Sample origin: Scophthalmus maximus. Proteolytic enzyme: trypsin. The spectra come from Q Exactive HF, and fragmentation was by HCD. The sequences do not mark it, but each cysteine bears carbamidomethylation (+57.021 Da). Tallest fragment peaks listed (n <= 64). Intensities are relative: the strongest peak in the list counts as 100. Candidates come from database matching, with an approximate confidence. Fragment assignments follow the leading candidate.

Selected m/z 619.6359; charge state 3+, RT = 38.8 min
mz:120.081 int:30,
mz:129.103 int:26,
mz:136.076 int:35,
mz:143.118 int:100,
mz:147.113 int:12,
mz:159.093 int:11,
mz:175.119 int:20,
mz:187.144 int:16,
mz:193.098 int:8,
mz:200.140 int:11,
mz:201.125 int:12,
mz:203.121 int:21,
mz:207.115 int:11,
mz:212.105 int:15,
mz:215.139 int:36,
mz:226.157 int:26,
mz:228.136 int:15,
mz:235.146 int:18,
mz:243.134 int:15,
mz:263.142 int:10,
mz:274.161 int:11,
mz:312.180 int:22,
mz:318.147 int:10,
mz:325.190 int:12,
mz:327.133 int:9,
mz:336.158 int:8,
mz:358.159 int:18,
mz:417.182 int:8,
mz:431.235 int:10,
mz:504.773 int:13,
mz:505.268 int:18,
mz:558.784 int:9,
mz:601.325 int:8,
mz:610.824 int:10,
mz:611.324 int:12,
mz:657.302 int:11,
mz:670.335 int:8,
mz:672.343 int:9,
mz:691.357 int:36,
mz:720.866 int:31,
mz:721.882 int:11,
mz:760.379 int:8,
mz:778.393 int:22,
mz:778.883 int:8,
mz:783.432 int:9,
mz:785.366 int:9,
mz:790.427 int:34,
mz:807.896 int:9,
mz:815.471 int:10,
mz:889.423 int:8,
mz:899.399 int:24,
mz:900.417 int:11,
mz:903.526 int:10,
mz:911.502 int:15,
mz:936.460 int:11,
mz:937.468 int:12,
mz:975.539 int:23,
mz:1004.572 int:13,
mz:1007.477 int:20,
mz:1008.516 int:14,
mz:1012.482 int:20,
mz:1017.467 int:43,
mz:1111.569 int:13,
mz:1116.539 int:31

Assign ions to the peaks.
y1+ 175.119, y2+ 312.180, y5+ 657.302, y6+ 785.366, y7+ 899.399, y8+ 1012.482, y9+ 1111.569, y13++ 807.896, b2+ 243.134, b3+ 358.159, a2+ 215.139

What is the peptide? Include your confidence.
IEDLQM[Oxidation]VLNQTEDHR
Confidence in the match: 90%
Competing matches: none close

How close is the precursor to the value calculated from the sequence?
Calc. m/z 619.6318, error +6.7 ppm.

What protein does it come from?
V-type proton ATPase subunit a (SMAX5B_008603, A0A2U9CTP9), residues 336 to 350 (shared; other genes: 2).

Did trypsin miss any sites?
It has none.

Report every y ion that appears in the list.
y1, y2, y5, y6, y7, y8, y9 and y13.